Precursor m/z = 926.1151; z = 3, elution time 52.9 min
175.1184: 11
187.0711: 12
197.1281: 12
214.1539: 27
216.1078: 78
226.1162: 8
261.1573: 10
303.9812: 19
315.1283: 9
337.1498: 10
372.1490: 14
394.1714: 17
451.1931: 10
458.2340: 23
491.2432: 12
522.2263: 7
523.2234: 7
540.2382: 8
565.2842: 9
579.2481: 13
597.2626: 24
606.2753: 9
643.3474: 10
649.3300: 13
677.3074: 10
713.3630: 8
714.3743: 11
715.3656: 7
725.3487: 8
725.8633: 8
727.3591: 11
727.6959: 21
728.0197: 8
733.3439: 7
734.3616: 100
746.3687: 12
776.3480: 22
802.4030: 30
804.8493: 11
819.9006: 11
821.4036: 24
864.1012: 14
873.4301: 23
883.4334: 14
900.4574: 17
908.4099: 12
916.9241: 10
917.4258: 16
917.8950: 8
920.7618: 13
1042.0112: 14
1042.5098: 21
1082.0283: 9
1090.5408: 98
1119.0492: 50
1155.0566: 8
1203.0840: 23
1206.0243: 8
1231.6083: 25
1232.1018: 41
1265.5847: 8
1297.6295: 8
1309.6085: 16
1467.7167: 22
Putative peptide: GEQGPAGPP[Oxidation]GFQGLP[Oxidation]GPAGTAGEAGKPGER
Posterior probability: 35%
Matched peaks:
- y16 2+, 734.3616
- y23 2+, 1090.5408
- y24 2+, 1119.0492
- y27 2+ M+1, 1232.1018
- y27 2+, 1231.6083
- b7, 597.2626
- y27 3+, 821.4036
- y4, 458.2340
- y26 2+, 1203.0840
- y16, 1467.7167
- y22 2+ M+1, 1042.5098
- y9, 900.4574
- b14, 1309.6085
- y19 2+, 883.4334
- b4, 372.1490
- y22 2+, 1042.0112
- y14 2+, 649.3300
- b7-H2O, 579.2481
- b2, 187.0711
- y1, 175.1184
- b5-H2O, 451.1931
- y6, 643.3474
- y23-NH3 2+, 1082.0283
- y12 2+, 565.2842
- b3, 315.1283
- y16-H2O 2+, 725.3487
- y14, 1297.6295
- internal GPA, 226.1162
- b6, 540.2382
- b6-NH3, 523.2234
- b6-H2O, 522.2263

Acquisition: The sample was obtained from Bos taurus. Experimental condition: material: testes parenchyma. Protease for the digest: trypsin. For these measurements the instrument was Q Exactive and fragmentation was done by HCD.